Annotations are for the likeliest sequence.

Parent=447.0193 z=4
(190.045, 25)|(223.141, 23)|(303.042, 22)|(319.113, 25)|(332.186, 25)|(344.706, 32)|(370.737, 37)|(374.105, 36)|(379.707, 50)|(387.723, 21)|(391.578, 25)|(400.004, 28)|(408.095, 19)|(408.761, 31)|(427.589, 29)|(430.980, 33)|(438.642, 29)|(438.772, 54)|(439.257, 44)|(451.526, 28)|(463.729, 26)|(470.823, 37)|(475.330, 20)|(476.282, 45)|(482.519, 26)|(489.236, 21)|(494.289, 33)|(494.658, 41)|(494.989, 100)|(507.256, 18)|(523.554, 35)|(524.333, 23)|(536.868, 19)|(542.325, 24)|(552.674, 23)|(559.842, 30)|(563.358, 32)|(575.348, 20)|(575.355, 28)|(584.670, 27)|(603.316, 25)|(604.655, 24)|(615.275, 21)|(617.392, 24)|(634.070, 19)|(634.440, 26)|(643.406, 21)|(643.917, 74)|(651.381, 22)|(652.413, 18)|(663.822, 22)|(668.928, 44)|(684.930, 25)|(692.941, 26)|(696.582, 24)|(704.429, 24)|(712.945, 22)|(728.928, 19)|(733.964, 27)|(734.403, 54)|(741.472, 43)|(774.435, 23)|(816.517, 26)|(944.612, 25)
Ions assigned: 575.348 [y5] | 816.517 [y7 +LK] | 408.761 [y7^2] | 944.612 [y8 +K] | 536.868 [y9^2 +K] | 643.406 [y11^2 +NV] | 692.941 [y12^2 +V] | 741.472 [y13^2 +P] | 494.658 [y13^3] | 552.674 [y15^3 +SS]
Putative peptide: [+42.0106]-SSSPVNVKKLKVSELK
Conf.: high
Runners-up: nothing close
Modifications: acetylation on the N-terminus
Chemical formula: C79H141N21O25
Theoretical neutral mass: 1784.0407 Da
Precursor error: +4.1 ppm
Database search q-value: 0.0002
Source protein: Heterogeneous nuclear ribonucleoprotein U (Hnrnpu, Q8VEK3)
Residues: 2-17
Taxon: Mus musculus
Measured neutral mass: 1784.048 Da

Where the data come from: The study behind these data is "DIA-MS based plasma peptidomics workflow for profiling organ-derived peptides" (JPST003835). Species: Mus musculus. Peptides analyzed as is, no protease digest. The instrument used was timsTOF HT.